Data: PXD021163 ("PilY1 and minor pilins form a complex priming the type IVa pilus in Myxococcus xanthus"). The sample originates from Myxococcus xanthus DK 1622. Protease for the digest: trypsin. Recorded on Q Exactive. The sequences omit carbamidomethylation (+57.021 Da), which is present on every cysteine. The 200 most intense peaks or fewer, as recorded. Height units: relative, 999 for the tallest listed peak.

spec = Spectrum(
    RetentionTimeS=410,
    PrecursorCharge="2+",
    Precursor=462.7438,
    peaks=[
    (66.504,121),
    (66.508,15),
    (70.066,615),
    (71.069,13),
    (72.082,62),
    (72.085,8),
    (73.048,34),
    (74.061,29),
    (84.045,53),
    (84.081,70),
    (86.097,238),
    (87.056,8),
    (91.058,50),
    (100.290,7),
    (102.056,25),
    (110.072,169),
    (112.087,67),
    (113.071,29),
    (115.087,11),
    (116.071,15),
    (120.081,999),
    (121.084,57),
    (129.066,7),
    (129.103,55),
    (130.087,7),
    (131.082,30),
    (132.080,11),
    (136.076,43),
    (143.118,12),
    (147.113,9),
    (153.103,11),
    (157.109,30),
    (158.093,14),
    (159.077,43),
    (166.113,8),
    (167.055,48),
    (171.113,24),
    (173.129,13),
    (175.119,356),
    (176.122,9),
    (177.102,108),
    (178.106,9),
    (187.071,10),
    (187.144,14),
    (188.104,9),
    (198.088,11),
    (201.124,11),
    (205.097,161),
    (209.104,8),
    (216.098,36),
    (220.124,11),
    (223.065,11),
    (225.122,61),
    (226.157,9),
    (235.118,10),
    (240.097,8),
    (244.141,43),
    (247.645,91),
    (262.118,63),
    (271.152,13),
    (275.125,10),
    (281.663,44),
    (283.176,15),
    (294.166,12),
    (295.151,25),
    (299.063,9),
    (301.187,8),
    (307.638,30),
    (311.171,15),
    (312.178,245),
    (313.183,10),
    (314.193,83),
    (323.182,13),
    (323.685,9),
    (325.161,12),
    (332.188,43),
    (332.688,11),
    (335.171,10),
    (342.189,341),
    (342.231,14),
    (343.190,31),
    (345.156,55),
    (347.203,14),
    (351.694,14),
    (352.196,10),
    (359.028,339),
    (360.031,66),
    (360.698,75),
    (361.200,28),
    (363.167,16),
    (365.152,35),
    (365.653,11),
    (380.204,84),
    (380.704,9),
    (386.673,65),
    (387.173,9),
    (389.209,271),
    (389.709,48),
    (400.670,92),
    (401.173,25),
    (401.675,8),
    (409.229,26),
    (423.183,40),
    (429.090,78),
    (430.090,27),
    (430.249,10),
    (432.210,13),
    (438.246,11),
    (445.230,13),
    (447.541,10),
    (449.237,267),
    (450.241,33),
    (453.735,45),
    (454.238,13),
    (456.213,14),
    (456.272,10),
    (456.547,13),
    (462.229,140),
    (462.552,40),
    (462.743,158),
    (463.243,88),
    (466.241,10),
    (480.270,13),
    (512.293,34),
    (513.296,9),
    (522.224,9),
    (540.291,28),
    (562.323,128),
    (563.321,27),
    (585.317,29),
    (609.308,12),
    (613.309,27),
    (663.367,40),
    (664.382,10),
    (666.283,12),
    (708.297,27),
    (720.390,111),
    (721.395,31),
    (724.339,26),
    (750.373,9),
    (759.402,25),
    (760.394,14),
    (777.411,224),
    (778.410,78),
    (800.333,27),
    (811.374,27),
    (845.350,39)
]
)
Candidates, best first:
- FGGTLHHR: very high, 99%
Modifications: none
Chemical formula: C41H61N15O10
Error: +0.5 ppm
Intensity explained: 57%
Cleavages seen: 7 of 7
Source protein: succinate dehydrogenase (sdhA, Q1D6J1)
Order not shown by the fragments: none
Marked peaks: y1 (175.119), y2 (312.178), y3 (449.237), y4 (562.323), y4++ (281.663), y5 (663.367), y5++ (332.188), y6 (720.390), y6++ (360.698), y7 (777.411), y7++ (389.209), b2 (205.097), b3 (262.118), b4 (363.167), b6 (613.309), b7 (750.373), y1-H2O (157.109), y1-NH3 (158.093), y2-H2O (294.166), y2-NH3 (295.151), y3-NH3 (432.210), y5-H2O++ (323.182), y6-H2O++ (351.694), y7-H2O (759.402), y7-H2O++ (380.204), b4-H2O (345.156), a2 (177.102), a4 (335.171), a6 (585.317), precursor-H2O++ (453.735), precursor++ (462.743), GT-CO internal (131.082), GT internal (159.077), GGT-H2O internal (198.088), GGT internal (216.098), HH internal (275.125), TLH internal (352.196), immonium T (74.061), immonium L/I (86.097), immonium H (110.072), immonium R-NH3 (112.087), immonium F (120.081), immonium F iso1 (121.084), y1 iso1 (176.122), a2 iso1 (178.106), y2 iso1 (313.183), y5-H2O++ iso1 (323.685), y5++ iso1 (332.688), y6++ iso1 (361.200), y7-H2O++ iso1 (380.704), y7++ iso1 (389.709), y3 iso1 (450.241), precursor-H2O++ iso1 (454.238), precursor++ iso1 (463.243), y4 iso1 (563.321), y6 iso1 (721.395), y7 iso1 (778.410)